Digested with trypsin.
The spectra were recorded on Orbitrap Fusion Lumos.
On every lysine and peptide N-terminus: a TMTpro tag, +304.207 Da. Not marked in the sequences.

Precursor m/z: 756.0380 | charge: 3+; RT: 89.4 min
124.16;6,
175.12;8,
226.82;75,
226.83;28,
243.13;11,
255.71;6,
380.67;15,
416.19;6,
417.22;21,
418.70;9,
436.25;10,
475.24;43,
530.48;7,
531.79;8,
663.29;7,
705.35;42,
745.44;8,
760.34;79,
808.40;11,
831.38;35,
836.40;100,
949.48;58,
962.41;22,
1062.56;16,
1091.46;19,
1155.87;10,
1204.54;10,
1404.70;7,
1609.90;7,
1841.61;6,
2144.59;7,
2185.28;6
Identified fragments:
175.12	y1
417.22	y3
663.29	y5
760.34	y6
380.67	y6++
831.38	y7
416.19	y7++
962.41	y8
1091.46	y9
1204.54	y10
436.25	b1
705.35	b4
836.40	b5
949.48	b6
1062.56	b7
808.40	a5
243.13	internal LE
Putative peptide: MPDGMILLEMAPMDNQR
P(correct): 99%
Next best: none
PTMs: only the fixed ones; Error: -1.3 ppm; Bond coverage: 12 of 16; Neutral mass: 2265.092 Da